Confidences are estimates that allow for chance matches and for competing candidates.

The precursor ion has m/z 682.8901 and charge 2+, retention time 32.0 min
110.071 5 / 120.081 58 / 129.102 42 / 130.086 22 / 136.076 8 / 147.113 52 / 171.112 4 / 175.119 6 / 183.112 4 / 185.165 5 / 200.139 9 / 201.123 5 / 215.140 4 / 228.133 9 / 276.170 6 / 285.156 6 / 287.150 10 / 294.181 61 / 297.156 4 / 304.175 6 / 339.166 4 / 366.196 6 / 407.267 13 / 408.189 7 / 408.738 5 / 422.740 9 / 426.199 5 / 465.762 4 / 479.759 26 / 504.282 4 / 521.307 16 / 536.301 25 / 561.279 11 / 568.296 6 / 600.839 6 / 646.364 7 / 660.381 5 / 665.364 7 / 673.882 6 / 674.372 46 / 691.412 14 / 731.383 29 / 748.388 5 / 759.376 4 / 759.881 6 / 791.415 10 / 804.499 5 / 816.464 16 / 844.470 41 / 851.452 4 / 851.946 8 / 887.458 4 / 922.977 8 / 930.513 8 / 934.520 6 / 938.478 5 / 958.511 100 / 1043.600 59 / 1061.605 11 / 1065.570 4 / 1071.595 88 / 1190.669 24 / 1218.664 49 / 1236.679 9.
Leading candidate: FREQIGINLFK
Probability: 0.99
Molecular formula: C64H101N17O16
Calculated mass: 1363.7612 Da
Precursor mass error: +3.2 ppm
Intensity explained: 78%
Backbone bonds with an ion: 8 of 10
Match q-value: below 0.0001
Protein: Peptidase M16 domain protein (Celly_1021, F0RE88)
Ions assigned: 958.511: b8, 1071.595: b9, 294.181: y2, 1043.600: a9, 120.081: imm. F, 147.113: y1, 1218.664: b10, 129.102: y1-H2O, 844.470: b7, 731.383: b6, 479.759: b8++, 536.301: b9++, 1190.669: a10, 130.086: y1-NH3, 521.307: y4, 691.412: y6, 407.267: y3, 561.279: b4, 1061.605: y9, 287.150: b2-NH3, 422.740: b7++, 228.133: IN internal, 200.139: IN-CO internal, 930.513: a8, 366.196: b6++, 673.882: precursor-H2O++, 285.156: GIN internal, 276.170: y2-H2O, 304.175: b2, 804.499: y7, 504.282: y4-NH3, 171.112: IG internal

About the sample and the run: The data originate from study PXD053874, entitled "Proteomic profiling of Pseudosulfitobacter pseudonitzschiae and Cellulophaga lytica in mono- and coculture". The study's record names Cellulophaga lytica and Pseudosulfitobacter pseudonitzschiae. Sample details: material: cells from agar colonies; medium: RMAR agar (1.2% agar). Protease: trypsin. Instrument used: Orbitrap Exploris 480. Fragmentation used: HCD.